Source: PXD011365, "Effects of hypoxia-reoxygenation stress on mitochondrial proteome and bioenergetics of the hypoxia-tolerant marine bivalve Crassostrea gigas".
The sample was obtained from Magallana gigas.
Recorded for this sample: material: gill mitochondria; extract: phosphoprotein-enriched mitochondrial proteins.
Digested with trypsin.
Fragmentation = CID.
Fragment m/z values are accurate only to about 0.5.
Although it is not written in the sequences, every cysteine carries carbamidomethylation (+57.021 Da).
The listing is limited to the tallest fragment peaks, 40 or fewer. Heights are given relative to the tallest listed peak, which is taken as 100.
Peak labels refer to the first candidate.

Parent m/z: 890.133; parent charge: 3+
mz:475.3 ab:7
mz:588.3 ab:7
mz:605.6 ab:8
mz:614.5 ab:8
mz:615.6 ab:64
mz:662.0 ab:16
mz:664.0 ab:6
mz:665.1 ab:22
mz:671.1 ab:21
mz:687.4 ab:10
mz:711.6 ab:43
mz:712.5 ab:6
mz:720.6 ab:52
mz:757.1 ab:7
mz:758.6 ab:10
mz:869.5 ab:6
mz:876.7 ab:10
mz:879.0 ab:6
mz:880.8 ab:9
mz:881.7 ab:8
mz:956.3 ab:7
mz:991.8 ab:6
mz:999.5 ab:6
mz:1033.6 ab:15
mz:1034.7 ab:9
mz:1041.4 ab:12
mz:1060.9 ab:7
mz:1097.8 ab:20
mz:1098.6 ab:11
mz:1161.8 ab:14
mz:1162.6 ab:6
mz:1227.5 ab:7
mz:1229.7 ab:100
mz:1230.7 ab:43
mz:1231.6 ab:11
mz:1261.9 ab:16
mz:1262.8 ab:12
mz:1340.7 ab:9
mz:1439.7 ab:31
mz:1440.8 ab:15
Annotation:
* 1229.7 = y_11
* 615.6 = y_11(2+)
* 720.6 = b_13(2+)
* 1230.7 = y_11 13C
* 711.6 = b_13-H2O(2+)
* 1439.7 = b_13
* 665.1 = y_12(2+)
* 671.1 = b_12(2+)
* 1097.8 = b_20(2+)
* 662.0 = b_12-H2O(2+)
* 1261.9 = b_23(2+)
* 1033.6 = y_9
* 1440.8 = b_13 13C
* 1161.8 = b_21(2+)
* 1041.4 = b_19(2+)
* 687.4 = y_6
* 758.6 = y_7
* 1340.7 = b_12
* 1034.7 = y_9 13C
* 614.5 = b_11(2+)
* 956.3 = b_17(2+)
* 1227.5 = b_11
* 475.3 = y_4
* 588.3 = y_5
* 991.8 = b_18(2+)
* 869.5 = y_8-NH3
* 999.5 = b_9
Call: GSFKDTFTDDLLVPVFQAVLQEAK (prob. 99%)
Chemical formula: C123H190N28O38 | Calculated monoisotopic mass: 2667.3796 Da | Matched intensity: 84% | Bond coverage: 11 of 23 | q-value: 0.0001